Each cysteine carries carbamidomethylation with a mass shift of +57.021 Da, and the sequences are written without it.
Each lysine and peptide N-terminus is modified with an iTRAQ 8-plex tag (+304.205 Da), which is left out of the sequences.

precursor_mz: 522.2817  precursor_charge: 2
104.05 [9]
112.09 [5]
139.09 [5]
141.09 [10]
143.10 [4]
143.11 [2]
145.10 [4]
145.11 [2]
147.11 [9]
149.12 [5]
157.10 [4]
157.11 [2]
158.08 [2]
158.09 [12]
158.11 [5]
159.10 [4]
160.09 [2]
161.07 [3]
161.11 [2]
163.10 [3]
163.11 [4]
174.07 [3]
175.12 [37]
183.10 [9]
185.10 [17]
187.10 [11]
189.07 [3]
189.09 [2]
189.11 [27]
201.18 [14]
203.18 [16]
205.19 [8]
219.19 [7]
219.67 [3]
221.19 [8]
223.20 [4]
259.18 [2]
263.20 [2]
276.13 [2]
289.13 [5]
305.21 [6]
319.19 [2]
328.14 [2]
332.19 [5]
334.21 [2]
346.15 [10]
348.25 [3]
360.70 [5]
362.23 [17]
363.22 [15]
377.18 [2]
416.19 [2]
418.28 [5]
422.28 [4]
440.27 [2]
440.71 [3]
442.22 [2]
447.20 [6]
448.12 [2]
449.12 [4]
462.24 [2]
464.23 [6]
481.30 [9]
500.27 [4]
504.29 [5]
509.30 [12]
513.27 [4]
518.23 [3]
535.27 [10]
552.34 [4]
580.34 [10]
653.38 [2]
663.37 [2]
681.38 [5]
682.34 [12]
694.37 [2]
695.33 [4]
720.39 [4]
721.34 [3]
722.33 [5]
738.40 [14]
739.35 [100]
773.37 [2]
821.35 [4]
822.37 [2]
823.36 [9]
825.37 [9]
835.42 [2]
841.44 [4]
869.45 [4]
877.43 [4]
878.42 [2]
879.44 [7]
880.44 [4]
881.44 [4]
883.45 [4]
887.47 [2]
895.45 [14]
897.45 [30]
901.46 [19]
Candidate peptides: {"GFATGMR": 0.99}
PTMs: only the fixed ones
Elemental formula: C38[13C]7H74N13[15N]O12S
Monoisotopic mass: 1042.5537 Da
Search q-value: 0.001
Protein: Vitelline membrane outer layer 1-like protein (C7M84_007385, A0A3R7M696)
Position in protein: 52-58
Organism: Penaeus vannamei
Observed mass: 1042.549 Da
Specificity: one end was not made by the enzyme
Ions assigned: 175.12 [y_1] | 362.23 [b_1] | 738.40 [b_5] | 509.30 [b_2] | 158.09 [y_1-NH3] | 682.34 [y_6] | 580.34 [b_3] | 535.27 [y_5] | 346.15 [y_3-NH3] | 104.05 [immonium M] | 481.30 [a_2] | 447.20 [y_4-NH3] | 464.23 [y_4] | 112.09 [immonium R-NH3] | 289.13 [y_2-NH3] | 681.38 [b_4] | 513.27 [prec-H2O 2+] | 720.39 [b_5-H2O] | 552.34 [a_3] | 869.45 [b_6] | 518.23 [y_5-NH3] | 663.37 [b_4-H2O] | 157.11 [y_1-H2O]

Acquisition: Sample organism: Penaeus vannamei. Conditions of this sample: material: hepatopancreas; treatment: white spot syndrome virus infection; time: 12 h post infection. The proteins were cleaved with trypsin. Measurements were performed with Q Exactive HF as the instrument.